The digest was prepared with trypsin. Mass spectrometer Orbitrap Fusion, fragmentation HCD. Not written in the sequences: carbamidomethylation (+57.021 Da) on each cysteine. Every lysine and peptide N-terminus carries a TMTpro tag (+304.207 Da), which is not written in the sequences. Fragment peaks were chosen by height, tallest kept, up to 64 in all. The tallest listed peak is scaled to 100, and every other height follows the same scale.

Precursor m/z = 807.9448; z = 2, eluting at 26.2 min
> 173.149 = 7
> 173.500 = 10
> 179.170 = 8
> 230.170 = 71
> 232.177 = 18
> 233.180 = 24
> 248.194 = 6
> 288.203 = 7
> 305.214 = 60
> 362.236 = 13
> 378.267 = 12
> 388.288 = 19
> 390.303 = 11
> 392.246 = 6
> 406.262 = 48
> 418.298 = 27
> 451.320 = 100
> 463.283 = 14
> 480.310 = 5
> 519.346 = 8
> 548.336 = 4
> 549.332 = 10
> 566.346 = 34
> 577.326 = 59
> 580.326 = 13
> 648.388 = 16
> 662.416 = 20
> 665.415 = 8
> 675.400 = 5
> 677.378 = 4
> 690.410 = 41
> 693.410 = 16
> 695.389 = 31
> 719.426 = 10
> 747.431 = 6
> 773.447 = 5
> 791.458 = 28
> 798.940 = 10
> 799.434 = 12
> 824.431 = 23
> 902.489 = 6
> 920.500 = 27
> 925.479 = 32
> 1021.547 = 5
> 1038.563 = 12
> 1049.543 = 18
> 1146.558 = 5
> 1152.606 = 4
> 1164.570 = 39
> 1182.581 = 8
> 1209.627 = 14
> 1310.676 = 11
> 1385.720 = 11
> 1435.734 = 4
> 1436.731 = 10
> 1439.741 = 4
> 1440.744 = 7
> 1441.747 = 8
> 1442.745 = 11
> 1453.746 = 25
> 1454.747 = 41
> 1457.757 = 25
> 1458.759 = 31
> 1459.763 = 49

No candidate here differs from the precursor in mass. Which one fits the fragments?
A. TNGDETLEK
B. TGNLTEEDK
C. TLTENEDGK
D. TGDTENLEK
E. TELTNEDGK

The answer is TGNLTEEDK, option B. Matches (b and y ions) = 6 for A, 16 for B, 5 for C, 6 for D and 5 for E.

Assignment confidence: 99%
Fragment matches: 305.214 (intact tag) | 378.267 (a1) | 406.262 (b1) | 451.320 (y1) | 463.283 (b2) | 548.336 (y2-H2O) | 549.332 (a3) | 566.346 (y2) | 577.326 (b3) | 662.416 (a4) | 677.378 (y3-H2O) | 690.410 (b4) | 695.389 (y3) | 773.447 (b5-H2O) | 791.458 (b5) | 798.940 (precursor-H2O++) | 799.434 (precursor-NH3++) | 824.431 (y4) | 902.489 (b6-H2O) | 920.500 (b6) | 925.479 (y5) | 1021.547 (a7) | 1038.563 (y6) | 1049.543 (b7) | 1146.558 (b8-H2O) | 1152.606 (y7) | 1164.570 (b8) | 1209.627 (y8)